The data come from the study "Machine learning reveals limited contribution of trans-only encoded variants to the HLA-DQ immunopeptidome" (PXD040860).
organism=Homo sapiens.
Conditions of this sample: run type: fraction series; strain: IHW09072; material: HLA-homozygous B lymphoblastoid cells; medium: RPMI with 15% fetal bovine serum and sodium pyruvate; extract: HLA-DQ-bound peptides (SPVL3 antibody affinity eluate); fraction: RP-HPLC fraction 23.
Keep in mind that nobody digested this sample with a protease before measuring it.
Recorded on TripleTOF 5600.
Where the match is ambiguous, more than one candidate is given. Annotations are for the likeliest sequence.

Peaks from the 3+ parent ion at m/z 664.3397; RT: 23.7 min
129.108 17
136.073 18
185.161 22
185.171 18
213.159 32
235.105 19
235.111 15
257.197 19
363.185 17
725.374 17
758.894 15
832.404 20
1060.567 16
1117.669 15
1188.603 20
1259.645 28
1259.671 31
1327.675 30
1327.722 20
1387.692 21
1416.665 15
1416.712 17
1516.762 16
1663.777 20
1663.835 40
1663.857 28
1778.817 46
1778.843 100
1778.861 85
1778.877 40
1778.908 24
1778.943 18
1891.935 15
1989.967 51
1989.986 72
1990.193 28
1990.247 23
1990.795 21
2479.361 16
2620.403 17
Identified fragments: y15 = 1778.861, y14 = 1663.835, b2 = 213.159, y11 = 1259.671, y12 = 1387.692, y14^2 = 832.404, y10 = 1188.603, y3 = 363.185, y13 = 1516.762, y9 = 1060.567, y13^2 = 758.894, y16 = 1891.935
First choice: VLDFEQAQLERIADSKE
How sure: 99%
Matched intensity: 30%; Cleavages seen: 9 of 16; Source protein: Anthrax toxin receptor 2 (ANTXR2, P58335); Species: Homo sapiens; Observed mass: 1989.997 Da; Stretches of unproven order: L9-D14, S15-E17